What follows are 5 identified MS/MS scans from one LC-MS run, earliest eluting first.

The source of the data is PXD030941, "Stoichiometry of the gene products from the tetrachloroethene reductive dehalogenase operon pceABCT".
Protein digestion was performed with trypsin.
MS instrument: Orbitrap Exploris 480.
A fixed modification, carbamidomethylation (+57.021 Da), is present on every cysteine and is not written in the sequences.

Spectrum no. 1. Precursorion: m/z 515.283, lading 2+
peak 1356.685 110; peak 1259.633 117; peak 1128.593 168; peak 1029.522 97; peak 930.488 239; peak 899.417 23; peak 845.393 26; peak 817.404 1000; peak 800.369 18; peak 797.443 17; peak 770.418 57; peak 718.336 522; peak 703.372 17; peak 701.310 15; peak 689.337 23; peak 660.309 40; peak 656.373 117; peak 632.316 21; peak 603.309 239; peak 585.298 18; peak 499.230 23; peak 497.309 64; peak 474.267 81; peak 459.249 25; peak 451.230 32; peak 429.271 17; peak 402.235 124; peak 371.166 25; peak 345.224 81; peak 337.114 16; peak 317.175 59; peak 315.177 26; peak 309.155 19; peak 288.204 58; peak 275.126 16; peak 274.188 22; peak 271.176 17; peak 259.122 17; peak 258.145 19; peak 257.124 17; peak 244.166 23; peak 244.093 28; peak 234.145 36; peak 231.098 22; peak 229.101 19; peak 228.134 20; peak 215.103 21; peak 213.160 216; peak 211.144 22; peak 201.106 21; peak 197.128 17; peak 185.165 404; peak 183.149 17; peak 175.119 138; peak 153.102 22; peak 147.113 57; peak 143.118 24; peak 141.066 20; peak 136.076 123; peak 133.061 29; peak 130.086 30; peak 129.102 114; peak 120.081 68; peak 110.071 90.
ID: VLVDEEGLR
Match confidence: 99%
Lower-ranked matches: none
Formula: C44H76N12O16
Bond coverage: 8 of 8
Neutral mass: 1028.551 Da
Peak annotations:
peak 1356.685 110 <?>; peak 1259.633 117 <?>; peak 1128.593 168 <?>; peak 1029.522 97 <?>; peak 930.488 239 <y8>; peak 899.417 23 <?>; peak 845.393 26 <?>; peak 817.404 1000 <y7>; peak 800.369 18 <?>; peak 797.443 17 <?>; peak 770.418 57 <?>; peak 718.336 522 <y6>; peak 703.372 17 <?>; peak 701.310 15 <y6-NH3>; peak 689.337 23 <?>; peak 660.309 40 <?>; peak 656.373 117 <?>; peak 632.316 21 <?>; peak 603.309 239 <y5>; peak 585.298 18 <y5-H2O>; peak 499.230 23 <?>; peak 497.309 64 <?>; peak 474.267 81 <y4>; peak 459.249 25 <?>; peak 451.230 32 <?>; peak 429.271 17 <?>; peak 402.235 124 <?>; peak 371.166 25 <?>; peak 345.224 81 <y3>; peak 337.114 16 <?>; peak 317.175 59 <?>; peak 315.177 26 <?>; peak 309.155 19 <?>; peak 288.204 58 <y2>; peak 275.126 16 <?>; peak 274.188 22 <?>; peak 271.176 17 <y2-NH3>; peak 259.122 17 <?>; peak 258.145 19 <?>; peak 257.124 17 <?>; peak 244.166 23 <?>; peak 244.093 28 <?>; peak 234.145 36 <?>; peak 231.098 22 <?>; peak 229.101 19 <?>; peak 228.134 20 <?>; peak 215.103 21 <int VD>; peak 213.160 216 <b2>; peak 211.144 22 <?>; peak 201.106 21 <?>; peak 197.128 17 <?>; peak 185.165 404 <a2>; peak 183.149 17 <?>; peak 175.119 138 <y1>; peak 153.102 22 <?>; peak 147.113 57 <?>; peak 143.118 24 <?>; peak 141.066 20 <?>; peak 136.076 123 <?>; peak 133.061 29 <?>; peak 130.086 30 <?>; peak 129.102 114 <?>; peak 120.081 68 <?>; peak 110.071 90 <?>.

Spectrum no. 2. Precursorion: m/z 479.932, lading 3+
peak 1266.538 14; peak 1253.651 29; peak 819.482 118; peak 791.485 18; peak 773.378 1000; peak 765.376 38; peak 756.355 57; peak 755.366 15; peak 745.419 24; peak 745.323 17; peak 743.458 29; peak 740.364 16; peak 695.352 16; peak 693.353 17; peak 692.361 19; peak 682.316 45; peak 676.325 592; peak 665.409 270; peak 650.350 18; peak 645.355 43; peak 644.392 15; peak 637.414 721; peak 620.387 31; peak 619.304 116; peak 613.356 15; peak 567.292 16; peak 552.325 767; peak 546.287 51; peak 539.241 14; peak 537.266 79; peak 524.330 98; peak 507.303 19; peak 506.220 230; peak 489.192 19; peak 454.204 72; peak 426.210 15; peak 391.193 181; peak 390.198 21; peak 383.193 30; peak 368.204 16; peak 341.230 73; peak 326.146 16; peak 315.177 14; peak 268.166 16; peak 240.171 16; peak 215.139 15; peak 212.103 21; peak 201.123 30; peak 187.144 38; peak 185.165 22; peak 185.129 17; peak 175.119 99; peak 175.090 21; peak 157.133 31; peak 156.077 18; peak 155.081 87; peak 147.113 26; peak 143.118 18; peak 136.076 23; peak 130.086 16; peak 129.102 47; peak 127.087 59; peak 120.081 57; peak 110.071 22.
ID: ALRPNIPGIDSER
Match confidence: 99%
Lower-ranked matches: none
Formula: C61H104N20O20
Bond coverage: 9 of 12
Neutral mass: 1436.774 Da
Peak annotations:
peak 1266.538 14 <?>; peak 1253.651 29 <y11>; peak 819.482 118 <b8>; peak 791.485 18 <a8>; peak 773.378 1000 <y7>; peak 765.376 38 <?>; peak 756.355 57 <y7-NH3>; peak 755.366 15 <y7-H2O>; peak 745.419 24 <?>; peak 745.323 17 <?>; peak 743.458 29 <?>; peak 740.364 16 <?>; peak 695.352 16 <?>; peak 693.353 17 <?>; peak 692.361 19 <?>; peak 682.316 45 <?>; peak 676.325 592 <y6>; peak 665.409 270 <b6>; peak 650.350 18 <?>; peak 645.355 43 <?>; peak 644.392 15 <?>; peak 637.414 721 <a6>; peak 620.387 31 <?>; peak 619.304 116 <y5>; peak 613.356 15 <?>; peak 567.292 16 <?>; peak 552.325 767 <b5>; peak 546.287 51 <?>; peak 539.241 14 <?>; peak 537.266 79 <?>; peak 524.330 98 <a5>; peak 507.303 19 <?>; peak 506.220 230 <y4>; peak 489.192 19 <y4-NH3>; peak 454.204 72 <?>; peak 426.210 15 <?>; peak 391.193 181 <y3>; peak 390.198 21 <?>; peak 383.193 30 <int PGID>; peak 368.204 16 <int RPN>; peak 341.230 73 <b3>; peak 326.146 16 <?>; peak 315.177 14 <?>; peak 268.166 16 <int IPG>; peak 240.171 16 <?>; peak 215.139 15 <?>; peak 212.103 21 <int PN>; peak 201.123 30 <?>; peak 187.144 38 <?>; peak 185.165 22 <?>; peak 185.129 17 <b2>; peak 175.119 99 <y1>; peak 175.090 21 <?>; peak 157.133 31 <a2>; peak 156.077 18 <?>; peak 155.081 87 <int PG>; peak 147.113 26 <?>; peak 143.118 18 <?>; peak 136.076 23 <?>; peak 130.086 16 <?>; peak 129.102 47 <?>; peak 127.087 59 <int PG-CO>; peak 120.081 57 <?>; peak 110.071 22 <?>.

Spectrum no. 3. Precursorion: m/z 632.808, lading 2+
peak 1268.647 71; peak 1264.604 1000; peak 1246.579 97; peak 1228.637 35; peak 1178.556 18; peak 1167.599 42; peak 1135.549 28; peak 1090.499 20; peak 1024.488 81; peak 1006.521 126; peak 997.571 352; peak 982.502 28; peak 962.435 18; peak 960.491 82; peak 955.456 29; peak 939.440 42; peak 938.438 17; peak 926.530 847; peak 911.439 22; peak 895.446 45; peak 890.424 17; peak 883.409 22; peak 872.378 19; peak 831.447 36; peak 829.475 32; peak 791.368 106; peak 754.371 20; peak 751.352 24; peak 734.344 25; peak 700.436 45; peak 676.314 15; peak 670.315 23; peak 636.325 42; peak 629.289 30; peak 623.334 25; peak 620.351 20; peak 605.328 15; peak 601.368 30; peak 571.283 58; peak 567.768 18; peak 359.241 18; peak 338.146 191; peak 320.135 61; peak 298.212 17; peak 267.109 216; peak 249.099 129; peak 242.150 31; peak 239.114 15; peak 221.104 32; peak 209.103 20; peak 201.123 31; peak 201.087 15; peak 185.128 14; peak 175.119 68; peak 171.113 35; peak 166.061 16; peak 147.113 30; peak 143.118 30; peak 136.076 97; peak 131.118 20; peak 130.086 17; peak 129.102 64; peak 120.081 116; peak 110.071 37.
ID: EEVRDWFQR
Match confidence: 90%
Lower-ranked matches: none
Formula: C56H81N17O17
Bond coverage: 5 of 8
Neutral mass: 1263.601 Da
Peak annotations:
peak 1268.647 71 <?>; peak 1264.604 1000 <precursor>; peak 1246.579 97 <?>; peak 1228.637 35 <?>; peak 1178.556 18 <?>; peak 1167.599 42 <?>; peak 1135.549 28 <?>; peak 1090.499 20 <b8>; peak 1024.488 81 <?>; peak 1006.521 126 <y7>; peak 997.571 352 <?>; peak 982.502 28 <?>; peak 962.435 18 <b7>; peak 960.491 82 <?>; peak 955.456 29 <?>; peak 939.440 42 <?>; peak 938.438 17 <?>; peak 926.530 847 <?>; peak 911.439 22 <?>; peak 895.446 45 <?>; peak 890.424 17 <y6-NH3>; peak 883.409 22 <?>; peak 872.378 19 <?>; peak 831.447 36 <?>; peak 829.475 32 <?>; peak 791.368 106 <?>; peak 754.371 20 <?>; peak 751.352 24 <y5>; peak 734.344 25 <?>; peak 700.436 45 <?>; peak 676.314 15 <?>; peak 670.315 23 <?>; peak 636.325 42 <y4>; peak 629.289 30 <b5>; peak 623.334 25 <?>; peak 620.351 20 <?>; peak 605.328 15 <?>; peak 601.368 30 <?>; peak 571.283 58 <?>; peak 567.768 18 <?>; peak 359.241 18 <?>; peak 338.146 191 <?>; peak 320.135 61 <?>; peak 298.212 17 <?>; peak 267.109 216 <?>; peak 249.099 129 <?>; peak 242.150 31 <?>; peak 239.114 15 <?>; peak 221.104 32 <?>; peak 209.103 20 <?>; peak 201.123 31 <?>; peak 201.087 15 <?>; peak 185.128 14 <?>; peak 175.119 68 <y1>; peak 171.113 35 <?>; peak 166.061 16 <?>; peak 147.113 30 <?>; peak 143.118 30 <?>; peak 136.076 97 <?>; peak 131.118 20 <?>; peak 130.086 17 <?>; peak 129.102 64 <?>; peak 120.081 116 <Imm-F>; peak 110.071 37 <?>.

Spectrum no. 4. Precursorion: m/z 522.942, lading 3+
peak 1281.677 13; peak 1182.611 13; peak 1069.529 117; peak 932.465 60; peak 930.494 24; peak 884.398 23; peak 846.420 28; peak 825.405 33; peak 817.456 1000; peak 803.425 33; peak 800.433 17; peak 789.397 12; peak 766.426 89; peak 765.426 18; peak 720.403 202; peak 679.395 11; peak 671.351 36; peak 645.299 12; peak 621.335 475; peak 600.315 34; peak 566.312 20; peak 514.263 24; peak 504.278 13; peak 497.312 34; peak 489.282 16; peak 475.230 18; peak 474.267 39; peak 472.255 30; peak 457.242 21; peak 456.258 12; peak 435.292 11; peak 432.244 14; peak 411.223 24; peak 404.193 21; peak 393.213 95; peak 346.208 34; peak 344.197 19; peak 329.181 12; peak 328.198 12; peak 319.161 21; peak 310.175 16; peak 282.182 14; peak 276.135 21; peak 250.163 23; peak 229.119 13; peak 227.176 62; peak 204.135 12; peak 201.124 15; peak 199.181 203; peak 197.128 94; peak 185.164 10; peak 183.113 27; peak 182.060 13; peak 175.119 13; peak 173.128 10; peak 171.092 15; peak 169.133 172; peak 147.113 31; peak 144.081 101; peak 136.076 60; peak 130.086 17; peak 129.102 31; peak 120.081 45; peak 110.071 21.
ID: DGIVIHEGELESLR
Match confidence: 90%
Lower-ranked matches: none
Formula: C67H111N19O24
Bond coverage: 7 of 13
Neutral mass: 1565.804 Da
Peak annotations:
peak 1281.677 13 <y11>; peak 1182.611 13 <y10>; peak 1069.529 117 <y9>; peak 932.465 60 <y8>; peak 930.494 24 <?>; peak 884.398 23 <?>; peak 846.420 28 <?>; peak 825.405 33 <?>; peak 817.456 1000 <?>; peak 803.425 33 <y7>; peak 800.433 17 <?>; peak 789.397 12 <?>; peak 766.426 89 <?>; peak 765.426 18 <?>; peak 720.403 202 <?>; peak 679.395 11 <?>; peak 671.351 36 <?>; peak 645.299 12 <?>; peak 621.335 475 <?>; peak 600.315 34 <?>; peak 566.312 20 <?>; peak 514.263 24 <?>; peak 504.278 13 <y4>; peak 497.312 34 <?>; peak 489.282 16 <?>; peak 475.230 18 <?>; peak 474.267 39 <?>; peak 472.255 30 <?>; peak 457.242 21 <?>; peak 456.258 12 <?>; peak 435.292 11 <?>; peak 432.244 14 <?>; peak 411.223 24 <?>; peak 404.193 21 <?>; peak 393.213 95 <y7-H2O++>; peak 346.208 34 <?>; peak 344.197 19 <?>; peak 329.181 12 <?>; peak 328.198 12 <?>; peak 319.161 21 <?>; peak 310.175 16 <?>; peak 282.182 14 <?>; peak 276.135 21 <?>; peak 250.163 23 <?>; peak 229.119 13 <?>; peak 227.176 62 <?>; peak 204.135 12 <?>; peak 201.124 15 <?>; peak 199.181 203 <?>; peak 197.128 94 <?>; peak 185.164 10 <?>; peak 183.113 27 <?>; peak 182.060 13 <?>; peak 175.119 13 <y1>; peak 173.128 10 <?>; peak 171.092 15 <?>; peak 169.133 172 <?>; peak 147.113 31 <?>; peak 144.081 101 <?>; peak 136.076 60 <?>; peak 130.086 17 <?>; peak 129.102 31 <?>; peak 120.081 45 <?>; peak 110.071 21 <Imm-H>.

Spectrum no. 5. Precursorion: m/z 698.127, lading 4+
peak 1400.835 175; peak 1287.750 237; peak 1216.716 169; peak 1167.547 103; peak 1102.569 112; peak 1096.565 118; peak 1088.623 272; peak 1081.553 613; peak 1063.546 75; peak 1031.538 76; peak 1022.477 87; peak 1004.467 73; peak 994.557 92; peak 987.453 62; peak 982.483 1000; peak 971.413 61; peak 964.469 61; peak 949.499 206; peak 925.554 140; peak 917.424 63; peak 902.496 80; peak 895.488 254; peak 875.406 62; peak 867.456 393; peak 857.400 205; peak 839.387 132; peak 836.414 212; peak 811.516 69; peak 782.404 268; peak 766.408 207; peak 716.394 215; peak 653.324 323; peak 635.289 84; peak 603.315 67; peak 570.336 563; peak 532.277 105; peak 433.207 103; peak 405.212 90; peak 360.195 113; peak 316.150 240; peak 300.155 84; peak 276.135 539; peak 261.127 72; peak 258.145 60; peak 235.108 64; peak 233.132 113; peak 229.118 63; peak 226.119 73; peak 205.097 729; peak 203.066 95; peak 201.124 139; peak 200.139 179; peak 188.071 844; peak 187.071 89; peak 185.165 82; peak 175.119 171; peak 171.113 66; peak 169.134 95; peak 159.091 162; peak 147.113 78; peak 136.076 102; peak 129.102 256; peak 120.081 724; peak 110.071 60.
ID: M[+15.9949]LVM[+15.9949]QPQGLMDIIAKYNIKPGAVAR
Match confidence: 98%
Lower-ranked matches: none
Formula: C123H209N33O34S3
Bond coverage: 12 of 24
Neutral mass: 2788.479 Da
Peak annotations:
peak 1400.835 175 <y13>; peak 1287.750 237 <y12>; peak 1216.716 169 <y11>; peak 1167.547 103 <?>; peak 1102.569 112 <?>; peak 1096.565 118 <?>; peak 1088.623 272 <y10>; peak 1081.553 613 <?>; peak 1063.546 75 <?>; peak 1031.538 76 <?>; peak 1022.477 87 <?>; peak 1004.467 73 <?>; peak 994.557 92 <?>; peak 987.453 62 <?>; peak 982.483 1000 <?>; peak 971.413 61 <?>; peak 964.469 61 <?>; peak 949.499 206 <?>; peak 925.554 140 <y9>; peak 917.424 63 <b8>; peak 902.496 80 <?>; peak 895.488 254 <?>; peak 875.406 62 <?>; peak 867.456 393 <?>; peak 857.400 205 <?>; peak 839.387 132 <?>; peak 836.414 212 <?>; peak 811.516 69 <y8>; peak 782.404 268 <?>; peak 766.408 207 <?>; peak 716.394 215 <?>; peak 653.324 323 <?>; peak 635.289 84 <b5>; peak 603.315 67 <?>; peak 570.336 563 <y6>; peak 532.277 105 <?>; peak 433.207 103 <?>; peak 405.212 90 <?>; peak 360.195 113 <b3>; peak 316.150 240 <?>; peak 300.155 84 <?>; peak 276.135 539 <?>; peak 261.127 72 <b2>; peak 258.145 60 <?>; peak 235.108 64 <?>; peak 233.132 113 <a2>; peak 229.118 63 <?>; peak 226.119 73 <?>; peak 205.097 729 <?>; peak 203.066 95 <?>; peak 201.124 139 <?>; peak 200.139 179 <?>; peak 188.071 844 <?>; peak 187.071 89 <?>; peak 185.165 82 <?>; peak 175.119 171 <y1>; peak 171.113 66 <?>; peak 169.134 95 <?>; peak 159.091 162 <?>; peak 147.113 78 <?>; peak 136.076 102 <Imm-Y>; peak 129.102 256 <?>; peak 120.081 724 <?>; peak 110.071 60 <?>.
Further peaks fit a co-eluting peptide: SDIVDTISEYVR, 2+, precursor 698.85. Ions: b2 (203.066) | b3 (316.150) | y5 (653.324) | y6 (766.408) | y7 (867.456) | y8 (982.483) | y9 (1081.553)